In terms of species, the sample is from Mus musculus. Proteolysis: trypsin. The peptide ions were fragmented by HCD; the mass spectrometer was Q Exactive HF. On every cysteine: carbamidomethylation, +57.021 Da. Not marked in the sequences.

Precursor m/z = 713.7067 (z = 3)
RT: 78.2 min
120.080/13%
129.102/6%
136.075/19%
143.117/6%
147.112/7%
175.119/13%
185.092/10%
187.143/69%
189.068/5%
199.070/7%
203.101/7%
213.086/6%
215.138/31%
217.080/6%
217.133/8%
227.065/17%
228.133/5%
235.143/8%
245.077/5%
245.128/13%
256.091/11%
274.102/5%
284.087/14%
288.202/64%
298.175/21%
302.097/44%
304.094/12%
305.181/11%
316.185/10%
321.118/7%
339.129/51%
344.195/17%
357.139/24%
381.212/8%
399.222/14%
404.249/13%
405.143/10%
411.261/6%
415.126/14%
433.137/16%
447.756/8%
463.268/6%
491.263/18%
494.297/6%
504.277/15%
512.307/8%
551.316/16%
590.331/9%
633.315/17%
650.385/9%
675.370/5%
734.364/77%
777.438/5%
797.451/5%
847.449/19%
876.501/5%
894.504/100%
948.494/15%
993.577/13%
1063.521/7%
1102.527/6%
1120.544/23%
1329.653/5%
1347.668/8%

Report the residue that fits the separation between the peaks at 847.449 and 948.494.
The residue matching the gap of 101.045 is threonine (T), residue mass 101.048.

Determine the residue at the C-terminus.
R, that is, arginine.

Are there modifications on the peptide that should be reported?
The answer is no.

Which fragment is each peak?
136.075 immonium Y; 175.119 y1; 185.092 internal-TT-H2O; 187.143 a2; 199.070 internal-DT-H2O; 203.101 internal-TT; 215.138 b2; 217.080 internal-DT; 228.133 internal-GGL; 256.091 internal-GDT-H2O; 274.102 internal-GDT; 288.202 y2; 298.175 b3-H2O; 316.185 b3; 399.222 b4-H2O; 504.277 y4; 512.307 b5-H2O; 633.315 y5; 675.370 b6-H2O; 734.364 y6; 847.449 y7; 948.494 y8; 1063.521 y9; 1102.527 y10-H2O; 1120.544 y10; 1329.653 y13-H2O; 1347.668 y13

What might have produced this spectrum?
TITTLYVGGLGDTITETDLR
P(correct): 0.99
Could also be: n/a

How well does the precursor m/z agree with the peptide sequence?
The error is -5.8 ppm relative to the theoretical m/z of 713.7108.

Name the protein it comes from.
Pre-mRNA-splicing factor RBM22 (Rbm22, Q8BHS3), residues 230 to 249.

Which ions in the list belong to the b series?
b2 and b3.